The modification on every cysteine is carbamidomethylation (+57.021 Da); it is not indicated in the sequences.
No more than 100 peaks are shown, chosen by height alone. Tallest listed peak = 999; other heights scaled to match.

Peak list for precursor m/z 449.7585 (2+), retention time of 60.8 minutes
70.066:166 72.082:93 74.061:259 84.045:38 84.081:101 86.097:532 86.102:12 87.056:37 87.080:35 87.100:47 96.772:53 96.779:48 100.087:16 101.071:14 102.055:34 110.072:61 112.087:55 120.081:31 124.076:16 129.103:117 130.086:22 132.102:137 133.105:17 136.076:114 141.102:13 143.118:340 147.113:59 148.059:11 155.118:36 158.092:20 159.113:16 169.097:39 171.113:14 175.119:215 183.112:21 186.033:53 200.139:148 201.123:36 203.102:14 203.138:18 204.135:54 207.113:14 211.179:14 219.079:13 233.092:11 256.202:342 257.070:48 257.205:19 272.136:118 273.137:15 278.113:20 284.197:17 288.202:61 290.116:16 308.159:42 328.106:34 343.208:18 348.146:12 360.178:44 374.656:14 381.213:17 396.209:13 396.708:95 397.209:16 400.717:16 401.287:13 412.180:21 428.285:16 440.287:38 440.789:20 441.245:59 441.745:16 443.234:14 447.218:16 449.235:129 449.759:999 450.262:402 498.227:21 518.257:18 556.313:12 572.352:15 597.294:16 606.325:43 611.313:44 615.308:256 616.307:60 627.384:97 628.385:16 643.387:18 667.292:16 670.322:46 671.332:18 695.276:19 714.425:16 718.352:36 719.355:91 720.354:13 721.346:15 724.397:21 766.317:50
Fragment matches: [(175.119, "y(1) +R"), (288.202, "y(2) +L"), (401.287, "y(3) +L"), (627.384, "y(5) +PE"), (272.136, "b(2) +RD"), (498.227, "b(4) +PE"), (611.313, "b(5) +L"), (724.397, "b(6) +L"), (158.092, "y(1)-NH3"), (441.245, "precursor-NH3 2+"), (449.759, "precursor 2+"), (70.066, "imm. P"), (84.045, "imm. E-H2O"), (86.097, "imm. L/I"), (102.055, "imm. E"), (112.087, "imm. R-NH3"), (273.137, "b(2) iso1"), (441.745, "precursor-NH3 2+ iso1"), (450.262, "precursor 2+ iso1"), (628.385, "y(5) iso1")]
Rank 1: RDPELLR
How sure: probable, 85%
Other candidates: another sequence or form (unlikely, 15%)
Chemical formula: C38H67N13O12
Error: -0.9 ppm
Share of listed intensity explained: 43%
Cleavages seen: 4 of 6
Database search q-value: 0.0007
Neutral mass: 897.502 Da
Stretches of unproven order: R1-D2, P3-E4

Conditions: Experimental condition: organism: Synechococcus; treatment: cyanophage infection. Digestion of the proteins employed trypsin. Spectra from Q Exactive, fragmentation method HCD.